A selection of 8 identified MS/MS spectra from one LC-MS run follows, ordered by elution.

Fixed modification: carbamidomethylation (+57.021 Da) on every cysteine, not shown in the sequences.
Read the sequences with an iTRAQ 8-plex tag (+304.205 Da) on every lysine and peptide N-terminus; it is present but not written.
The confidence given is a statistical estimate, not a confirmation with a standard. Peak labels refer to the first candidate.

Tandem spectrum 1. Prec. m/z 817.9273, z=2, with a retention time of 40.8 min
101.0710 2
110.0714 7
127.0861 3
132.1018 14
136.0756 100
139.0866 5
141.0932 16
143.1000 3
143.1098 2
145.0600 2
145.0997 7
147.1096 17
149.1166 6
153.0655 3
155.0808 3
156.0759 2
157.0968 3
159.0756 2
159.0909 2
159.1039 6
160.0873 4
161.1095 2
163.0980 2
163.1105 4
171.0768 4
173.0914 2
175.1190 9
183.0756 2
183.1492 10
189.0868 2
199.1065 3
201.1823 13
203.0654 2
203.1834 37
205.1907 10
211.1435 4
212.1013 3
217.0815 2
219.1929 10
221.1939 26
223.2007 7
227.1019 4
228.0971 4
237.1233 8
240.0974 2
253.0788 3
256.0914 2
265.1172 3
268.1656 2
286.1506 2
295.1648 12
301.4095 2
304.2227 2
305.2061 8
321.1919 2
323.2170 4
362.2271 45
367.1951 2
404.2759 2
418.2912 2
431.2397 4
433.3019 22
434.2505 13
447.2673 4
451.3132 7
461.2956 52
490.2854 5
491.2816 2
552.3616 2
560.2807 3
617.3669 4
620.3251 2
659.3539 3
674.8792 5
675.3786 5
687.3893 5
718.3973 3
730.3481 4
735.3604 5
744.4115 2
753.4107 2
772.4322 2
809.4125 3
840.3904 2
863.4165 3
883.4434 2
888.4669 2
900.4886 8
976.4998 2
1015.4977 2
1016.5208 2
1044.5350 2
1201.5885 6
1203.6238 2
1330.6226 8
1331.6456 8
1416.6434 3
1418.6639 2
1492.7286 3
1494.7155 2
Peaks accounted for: imm Q 101.0710 | imm W 159.0909 | y1 175.1190 | y2-NH3 286.1506 | y3 431.2397 | b1 434.2505 | y4 560.2807 | b2 620.3251 | y5 659.3539 | b3 735.3604 | y6 772.4322 | precursor-NH3++ 809.4125 | b4 863.4165 | y7 900.4886 | b5 976.4998 | y8 1015.4977 | y9 1201.5885
Ranked matches:
#1 EWDQLVEQQR, high, 90%
Molecular formula: C64[13C]7H111N20[15N]O23; Bonds covered: 8 of 9; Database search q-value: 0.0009; Source protein: Lysine-specific histone demethylase (C7M84_000674, A0A423TVY3)

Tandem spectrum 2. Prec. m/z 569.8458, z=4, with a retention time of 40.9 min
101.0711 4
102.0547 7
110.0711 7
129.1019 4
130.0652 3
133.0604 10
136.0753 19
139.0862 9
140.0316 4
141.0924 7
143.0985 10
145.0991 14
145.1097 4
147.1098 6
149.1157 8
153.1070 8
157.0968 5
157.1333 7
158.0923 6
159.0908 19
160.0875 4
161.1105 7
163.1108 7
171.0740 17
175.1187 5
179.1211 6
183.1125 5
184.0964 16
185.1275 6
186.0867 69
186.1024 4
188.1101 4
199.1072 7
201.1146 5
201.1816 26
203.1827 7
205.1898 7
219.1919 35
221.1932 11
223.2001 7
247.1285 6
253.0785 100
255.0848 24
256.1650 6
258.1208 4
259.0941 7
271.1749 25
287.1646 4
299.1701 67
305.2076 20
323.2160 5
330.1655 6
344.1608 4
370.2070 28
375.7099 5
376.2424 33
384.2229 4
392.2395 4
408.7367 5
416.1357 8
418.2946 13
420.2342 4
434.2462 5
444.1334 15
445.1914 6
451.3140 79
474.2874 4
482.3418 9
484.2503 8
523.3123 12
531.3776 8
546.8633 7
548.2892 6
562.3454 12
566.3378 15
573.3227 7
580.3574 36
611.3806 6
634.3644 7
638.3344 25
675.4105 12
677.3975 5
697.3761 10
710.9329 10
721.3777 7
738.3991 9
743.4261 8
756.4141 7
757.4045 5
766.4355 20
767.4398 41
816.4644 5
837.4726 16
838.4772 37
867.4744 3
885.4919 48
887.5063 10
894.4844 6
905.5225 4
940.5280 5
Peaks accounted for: imm Q 101.0711 | imm E 102.0547 | imm Y 136.0753 | b1 418.2946 | y1 451.3140 | b3++ 482.3418 | b2 531.3776 | b4++ 546.8633 | y2-H2O 562.3454 | y2 580.3574 | b5++ 611.3806 | b6++ 675.4105 | b7++ 710.9329 | y3 743.4261
Ranked matches:
#1 ILKEEQALYEK, very high, 99%
Molecular formula: C83[13C]21H174N23[15N]3O29; Bonds covered: 10 of 10; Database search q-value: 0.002; Source protein: Myosin heavy chain 95F (C7M84_004924, A0A3R7N3Q3)

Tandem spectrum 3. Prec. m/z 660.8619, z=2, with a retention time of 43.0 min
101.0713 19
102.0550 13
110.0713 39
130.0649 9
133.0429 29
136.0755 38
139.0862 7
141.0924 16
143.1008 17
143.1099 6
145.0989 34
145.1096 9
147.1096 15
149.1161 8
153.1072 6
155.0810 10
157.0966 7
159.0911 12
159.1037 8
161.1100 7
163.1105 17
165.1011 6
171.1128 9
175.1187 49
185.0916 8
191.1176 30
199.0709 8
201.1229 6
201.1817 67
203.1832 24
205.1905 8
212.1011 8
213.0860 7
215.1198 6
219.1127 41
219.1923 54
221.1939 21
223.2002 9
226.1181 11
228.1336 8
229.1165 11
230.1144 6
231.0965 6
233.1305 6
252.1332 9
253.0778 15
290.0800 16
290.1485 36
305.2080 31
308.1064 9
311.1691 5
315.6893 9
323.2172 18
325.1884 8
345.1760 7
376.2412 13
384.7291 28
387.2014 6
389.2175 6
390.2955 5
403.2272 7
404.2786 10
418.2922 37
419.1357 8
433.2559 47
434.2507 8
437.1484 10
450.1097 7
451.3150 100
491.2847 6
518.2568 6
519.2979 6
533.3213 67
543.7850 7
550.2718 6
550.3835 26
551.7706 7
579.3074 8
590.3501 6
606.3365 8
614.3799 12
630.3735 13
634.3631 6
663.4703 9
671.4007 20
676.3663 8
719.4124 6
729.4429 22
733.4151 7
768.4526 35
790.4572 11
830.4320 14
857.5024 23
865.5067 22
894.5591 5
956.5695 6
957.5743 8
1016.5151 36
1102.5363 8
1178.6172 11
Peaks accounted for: imm E 102.0550 | imm W 159.0911 | y1 175.1187 | y2 290.1485 | whole tag 305.2080 | y3 403.2272 | b1 491.2847 | b3 676.3663 | y7 830.4320
Ranked matches:
#1 WNAIELDR, high, 90%
Molecular formula: C52[13C]7H93N16[15N]O17; Bonds covered: 5 of 7; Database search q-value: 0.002; Source protein: Hemocyanin (C7M84_018725, A0A3R7P7W3)

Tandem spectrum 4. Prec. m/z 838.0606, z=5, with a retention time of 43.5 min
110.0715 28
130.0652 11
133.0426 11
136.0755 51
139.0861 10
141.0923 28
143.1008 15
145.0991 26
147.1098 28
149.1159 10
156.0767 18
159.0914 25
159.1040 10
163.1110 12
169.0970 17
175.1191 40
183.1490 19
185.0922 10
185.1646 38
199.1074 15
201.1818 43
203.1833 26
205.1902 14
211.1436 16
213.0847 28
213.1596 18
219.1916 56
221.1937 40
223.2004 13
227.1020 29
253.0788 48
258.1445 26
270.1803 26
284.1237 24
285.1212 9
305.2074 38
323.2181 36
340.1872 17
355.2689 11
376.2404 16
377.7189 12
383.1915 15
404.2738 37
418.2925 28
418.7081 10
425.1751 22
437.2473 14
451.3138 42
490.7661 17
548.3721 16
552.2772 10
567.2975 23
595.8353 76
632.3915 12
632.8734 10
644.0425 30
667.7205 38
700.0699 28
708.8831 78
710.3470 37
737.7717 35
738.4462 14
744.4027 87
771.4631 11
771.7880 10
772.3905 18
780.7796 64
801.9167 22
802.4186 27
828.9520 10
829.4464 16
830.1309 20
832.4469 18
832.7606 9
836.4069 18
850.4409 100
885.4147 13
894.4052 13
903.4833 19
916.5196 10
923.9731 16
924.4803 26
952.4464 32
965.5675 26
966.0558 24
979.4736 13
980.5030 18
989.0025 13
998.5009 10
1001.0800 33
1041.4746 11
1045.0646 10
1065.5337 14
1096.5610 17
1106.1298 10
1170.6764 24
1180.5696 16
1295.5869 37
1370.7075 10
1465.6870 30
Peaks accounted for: y1 175.1191 | DAP internal 284.1237 | PLE internal 340.1872 | y7++ 377.7189 | b1 418.2925 | y9++ 490.7661 | y16+++ 567.2975 | y11++ 595.8353 | b3 632.3915 | b12+++ 644.0425 | b13+++ 667.7205 | b14+++ 700.0699 | y13++ 708.8831 | b15+++ 737.7717 | y14++ 744.4027 | b16+++ 780.7796 | y15++ 801.9167 | y15++ 13C 802.4186 | y16++ 850.4409 | y17++ 923.9731 | y17++ 13C 924.4803 | b12++ 965.5675 | b13++ 1001.0800 | b16++ 1170.6764
Ranked matches:
#1 IVDTVRPKPAEDAPLEFPDAPEPLPEAPARPSR, high, 90%
Molecular formula: C174[13C]14H301N49[15N]2O56; Bonds covered: 15 of 32; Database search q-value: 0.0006; Source protein: NADH dehydrogenase [ubiquinone] 1 alpha subcomplex subunit 8 (C7M84_012764, A0A423SXZ4)

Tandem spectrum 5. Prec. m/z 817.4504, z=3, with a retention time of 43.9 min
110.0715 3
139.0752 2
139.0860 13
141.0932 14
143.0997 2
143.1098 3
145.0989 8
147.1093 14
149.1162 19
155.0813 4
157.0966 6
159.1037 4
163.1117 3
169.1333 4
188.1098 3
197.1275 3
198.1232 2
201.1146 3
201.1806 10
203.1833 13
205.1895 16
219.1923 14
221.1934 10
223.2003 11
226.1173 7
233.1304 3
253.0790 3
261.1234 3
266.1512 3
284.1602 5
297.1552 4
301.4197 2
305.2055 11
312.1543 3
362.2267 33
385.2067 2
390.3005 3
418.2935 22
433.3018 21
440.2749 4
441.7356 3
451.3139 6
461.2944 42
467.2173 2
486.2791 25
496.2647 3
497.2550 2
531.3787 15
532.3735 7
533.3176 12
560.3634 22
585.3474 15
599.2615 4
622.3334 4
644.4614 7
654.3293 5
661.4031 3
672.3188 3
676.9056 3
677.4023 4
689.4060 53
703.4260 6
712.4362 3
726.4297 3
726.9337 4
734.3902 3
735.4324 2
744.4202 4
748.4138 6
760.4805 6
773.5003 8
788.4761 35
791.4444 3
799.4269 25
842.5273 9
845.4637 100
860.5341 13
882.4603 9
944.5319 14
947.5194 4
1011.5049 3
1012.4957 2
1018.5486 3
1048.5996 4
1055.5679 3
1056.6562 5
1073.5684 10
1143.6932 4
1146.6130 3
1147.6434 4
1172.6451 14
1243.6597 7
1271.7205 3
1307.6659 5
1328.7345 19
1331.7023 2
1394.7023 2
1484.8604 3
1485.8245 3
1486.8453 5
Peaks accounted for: imm H 110.0715 | a1 390.3005 | b1 418.2935 | y7++ 441.7356 | y8-H2O++ 497.2550 | b2 531.3787 | y12-CH4SO++ 622.3334 | b3 644.4614 | y12++ 654.3293 | y5 672.3188 | b4 773.5003 | b5-H2O 842.5273 | b5 860.5341 | y7 882.4603 | y8 1011.5049 | b7 1056.6562 | b8 1143.6932 | y12 1307.6659 | y13 1394.7023
Ranked matches:
#1 LILESPVSPGAAEPLHM(+15.99)VNR, high, 90%
Molecular formula: C101[13C]7H180N29[15N]O32S; Bonds covered: 10 of 19; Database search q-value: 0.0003; Source protein: Peptidase M13 N-terminal domain-containing protein (C7M84_011757, A0A423T0G7)

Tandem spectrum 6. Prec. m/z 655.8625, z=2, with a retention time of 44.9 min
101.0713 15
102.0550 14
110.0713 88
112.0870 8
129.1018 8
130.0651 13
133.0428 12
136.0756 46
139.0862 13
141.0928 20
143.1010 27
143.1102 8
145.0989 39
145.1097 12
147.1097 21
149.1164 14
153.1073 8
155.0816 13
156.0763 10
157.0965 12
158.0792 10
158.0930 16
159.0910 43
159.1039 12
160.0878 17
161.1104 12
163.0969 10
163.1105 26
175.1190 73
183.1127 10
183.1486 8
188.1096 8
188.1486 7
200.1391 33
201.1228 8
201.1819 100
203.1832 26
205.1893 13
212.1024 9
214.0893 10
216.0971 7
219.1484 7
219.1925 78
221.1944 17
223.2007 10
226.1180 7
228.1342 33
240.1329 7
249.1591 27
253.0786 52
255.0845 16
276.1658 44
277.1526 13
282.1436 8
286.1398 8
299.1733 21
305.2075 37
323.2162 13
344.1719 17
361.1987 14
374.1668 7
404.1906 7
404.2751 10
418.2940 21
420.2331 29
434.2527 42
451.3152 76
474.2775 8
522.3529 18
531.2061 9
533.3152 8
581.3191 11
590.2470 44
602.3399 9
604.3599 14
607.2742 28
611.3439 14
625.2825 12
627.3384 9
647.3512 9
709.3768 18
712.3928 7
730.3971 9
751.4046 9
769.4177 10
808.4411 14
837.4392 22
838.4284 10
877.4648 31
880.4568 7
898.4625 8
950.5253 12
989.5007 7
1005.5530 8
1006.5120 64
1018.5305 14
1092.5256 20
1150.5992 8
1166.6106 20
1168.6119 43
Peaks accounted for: imm Q 101.0713 | imm E 102.0550 | imm R-NH3 112.0870 | y1-NH3 158.0930 | imm W 159.0910 | y1 175.1190 | y2-NH3 344.1719 | y2 361.1987 | b1 434.2527 | y3 474.2775 | b2 581.3191 | y4 602.3399 | precursor-NH3++ 647.3512 | b3 709.3768 | y5 730.3971 | b4 837.4392 | y6 877.4648 | b5 950.5253
Ranked matches:
#1 EFQQLWR, very high, 99%
Molecular formula: C54[13C]7H91N16[15N]O15; Bonds covered: 6 of 6; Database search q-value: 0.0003; Source protein: Transcription initiation factor IIE subunit beta (C7M84_012396, A0A423SZE6)

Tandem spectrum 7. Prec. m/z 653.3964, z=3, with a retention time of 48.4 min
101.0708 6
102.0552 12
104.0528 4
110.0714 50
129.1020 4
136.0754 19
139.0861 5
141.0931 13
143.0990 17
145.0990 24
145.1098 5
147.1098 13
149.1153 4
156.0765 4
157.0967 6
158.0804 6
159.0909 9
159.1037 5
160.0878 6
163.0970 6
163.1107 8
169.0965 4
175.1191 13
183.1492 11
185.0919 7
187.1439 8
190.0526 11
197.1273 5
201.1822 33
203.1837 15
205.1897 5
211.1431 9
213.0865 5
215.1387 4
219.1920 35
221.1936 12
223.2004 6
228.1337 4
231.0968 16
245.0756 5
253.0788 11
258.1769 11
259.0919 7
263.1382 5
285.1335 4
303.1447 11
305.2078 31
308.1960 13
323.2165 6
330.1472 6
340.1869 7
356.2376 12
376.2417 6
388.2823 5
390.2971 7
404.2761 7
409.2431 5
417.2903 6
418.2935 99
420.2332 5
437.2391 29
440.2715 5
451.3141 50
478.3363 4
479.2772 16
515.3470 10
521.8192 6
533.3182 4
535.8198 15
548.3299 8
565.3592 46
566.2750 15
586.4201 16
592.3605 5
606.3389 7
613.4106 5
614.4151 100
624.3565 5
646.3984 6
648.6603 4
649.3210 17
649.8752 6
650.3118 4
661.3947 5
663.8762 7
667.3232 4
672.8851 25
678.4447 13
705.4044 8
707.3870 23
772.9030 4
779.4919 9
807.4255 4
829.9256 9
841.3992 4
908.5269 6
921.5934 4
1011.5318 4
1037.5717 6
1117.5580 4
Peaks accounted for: imm E 102.0552 | PPL internal 308.1960 | PLE internal 340.1869 | a1 390.2971 | b1 418.2935 | PPLE internal 437.2391 | y1 451.3141 | b2 515.3470 | y2-NH3 548.3299 | y2 565.3592 | PPLEE internal 566.2750 | a3 586.4201 | b3 614.4151 | y8++ 624.3565 | y9-H2O++ 663.8762 | PPLEET internal 667.3232 | y9++ 672.8851 | y3 678.4447 | y4 779.4919 | y5 908.5269 | b6 921.5934 | y6 1037.5717
Ranked matches:
#1 LPVPPLEETLNK, very high, 99%
Molecular formula: C76[13C]14H152N20[15N]2O25; Bonds covered: 10 of 11; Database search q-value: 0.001

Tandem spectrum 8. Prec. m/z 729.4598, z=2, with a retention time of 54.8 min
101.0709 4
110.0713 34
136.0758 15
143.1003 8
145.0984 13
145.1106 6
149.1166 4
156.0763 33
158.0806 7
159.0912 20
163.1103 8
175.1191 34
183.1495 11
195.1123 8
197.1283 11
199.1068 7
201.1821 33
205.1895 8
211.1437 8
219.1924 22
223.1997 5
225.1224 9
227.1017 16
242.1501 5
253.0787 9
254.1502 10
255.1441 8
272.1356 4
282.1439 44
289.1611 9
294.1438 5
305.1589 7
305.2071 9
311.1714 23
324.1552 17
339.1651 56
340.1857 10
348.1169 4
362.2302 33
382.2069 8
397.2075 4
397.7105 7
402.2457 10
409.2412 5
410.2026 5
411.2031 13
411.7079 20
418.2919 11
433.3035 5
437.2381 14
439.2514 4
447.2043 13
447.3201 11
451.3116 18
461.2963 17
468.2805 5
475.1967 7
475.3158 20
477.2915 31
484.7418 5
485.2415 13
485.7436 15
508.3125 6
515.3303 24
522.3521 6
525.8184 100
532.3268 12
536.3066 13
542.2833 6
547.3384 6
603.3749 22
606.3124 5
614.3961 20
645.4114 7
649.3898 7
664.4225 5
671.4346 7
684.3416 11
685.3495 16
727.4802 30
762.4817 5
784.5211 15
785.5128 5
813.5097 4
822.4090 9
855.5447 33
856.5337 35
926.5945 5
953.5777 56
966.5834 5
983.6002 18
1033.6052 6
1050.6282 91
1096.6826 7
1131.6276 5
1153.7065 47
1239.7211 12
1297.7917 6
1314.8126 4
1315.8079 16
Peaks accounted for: imm Q 101.0709 | y1 175.1191 | y2-NH3 305.1589 | b1 362.2302 | a2 447.3201 | b2 475.3158 | y4 532.3268 | b3 603.3749 | y5 645.4114 | a5 785.5128 | b5 813.5097 | y7 855.5447 | b6 926.5945 | y8-NH3 966.5834 | y8 983.6002 | y9 1096.6826
Ranked matches:
#1 GIQPILPIFR, high, 90%
Molecular formula: C63[13C]7H116N17[15N]O15; Bonds covered: 6 of 9; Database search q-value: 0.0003; Source protein: Translational activator GCN1 (C7M84_016804, A0A423SM26)

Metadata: The sample was prepared from Penaeus vannamei. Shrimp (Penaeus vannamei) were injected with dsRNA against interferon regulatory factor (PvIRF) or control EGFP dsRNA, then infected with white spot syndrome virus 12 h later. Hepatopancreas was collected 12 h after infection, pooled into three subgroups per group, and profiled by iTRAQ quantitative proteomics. Experimental condition: material: hepatopancreas; treatment: white spot syndrome virus infection; time: 12 h post infection. Proteins were digested with trypsin. Instrument used: Q Exactive HF.